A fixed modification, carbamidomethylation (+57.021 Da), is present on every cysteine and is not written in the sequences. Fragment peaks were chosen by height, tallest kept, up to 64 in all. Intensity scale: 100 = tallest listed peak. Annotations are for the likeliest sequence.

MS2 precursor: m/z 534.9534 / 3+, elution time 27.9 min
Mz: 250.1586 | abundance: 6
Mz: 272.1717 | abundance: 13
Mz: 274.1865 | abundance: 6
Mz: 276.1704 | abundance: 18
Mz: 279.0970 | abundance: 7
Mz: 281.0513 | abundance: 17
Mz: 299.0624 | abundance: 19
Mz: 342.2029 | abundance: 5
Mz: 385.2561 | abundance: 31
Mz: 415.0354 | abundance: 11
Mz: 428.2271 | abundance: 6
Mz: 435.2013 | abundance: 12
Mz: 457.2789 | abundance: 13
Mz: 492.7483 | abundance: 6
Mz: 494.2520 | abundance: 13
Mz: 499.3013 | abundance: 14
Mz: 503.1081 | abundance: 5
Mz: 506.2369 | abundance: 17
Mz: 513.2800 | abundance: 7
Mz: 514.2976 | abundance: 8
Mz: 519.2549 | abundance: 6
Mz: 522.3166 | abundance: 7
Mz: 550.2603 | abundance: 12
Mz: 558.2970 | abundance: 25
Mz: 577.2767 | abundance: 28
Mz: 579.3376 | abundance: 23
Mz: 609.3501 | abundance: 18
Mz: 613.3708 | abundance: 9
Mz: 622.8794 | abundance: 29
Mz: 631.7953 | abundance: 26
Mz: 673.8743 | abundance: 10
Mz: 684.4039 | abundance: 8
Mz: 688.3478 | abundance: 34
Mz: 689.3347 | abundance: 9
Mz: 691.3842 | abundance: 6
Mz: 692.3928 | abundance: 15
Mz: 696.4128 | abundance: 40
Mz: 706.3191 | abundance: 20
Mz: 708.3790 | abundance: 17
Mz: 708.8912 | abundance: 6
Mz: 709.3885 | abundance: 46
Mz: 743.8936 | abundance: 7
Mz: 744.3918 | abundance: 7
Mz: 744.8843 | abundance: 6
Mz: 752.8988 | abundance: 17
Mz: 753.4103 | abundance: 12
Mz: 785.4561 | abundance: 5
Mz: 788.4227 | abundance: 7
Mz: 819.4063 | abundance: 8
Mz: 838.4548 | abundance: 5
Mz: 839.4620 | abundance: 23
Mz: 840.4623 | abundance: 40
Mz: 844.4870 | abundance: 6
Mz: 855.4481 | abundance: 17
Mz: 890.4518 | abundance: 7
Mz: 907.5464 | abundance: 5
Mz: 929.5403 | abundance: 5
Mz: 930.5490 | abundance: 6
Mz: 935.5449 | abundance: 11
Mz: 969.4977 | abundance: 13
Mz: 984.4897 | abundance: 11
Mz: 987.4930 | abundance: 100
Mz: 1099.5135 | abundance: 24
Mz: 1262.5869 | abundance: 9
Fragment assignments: 385.2561 y3 | 522.3166 y4 | 579.3376 y5 | 708.3790 y6 | 855.4481 y7 | 428.2271 y7++ | 984.4897 y8 | 492.7483 y8++ | 1099.5135 y9 | 550.2603 y9++ | 1262.5869 y10 | 631.7953 y10++ | 744.8843 y12++ | 709.3885 y6 isotope
Suggested sequence: ILLYDEFEGHPLR with an M+1 precursor (prob. 0.90)
Elemental formula: C75H112N18O21; Monoisotopic mass: 1600.8249 Da; Matched intensity: 24%

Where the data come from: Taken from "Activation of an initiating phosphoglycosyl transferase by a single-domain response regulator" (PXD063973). In terms of species, the sample is from Myxococcus xanthus DK 1622. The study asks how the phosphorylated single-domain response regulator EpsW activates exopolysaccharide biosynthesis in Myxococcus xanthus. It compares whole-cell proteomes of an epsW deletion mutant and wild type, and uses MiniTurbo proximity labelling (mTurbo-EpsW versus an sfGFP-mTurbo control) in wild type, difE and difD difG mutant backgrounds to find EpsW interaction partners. The sample: strain: DK1622 background; material: cells. The digestion used trypsin. The mass spectrometer used was Orbitrap Exploris 480, with HCD as the fragmentation method.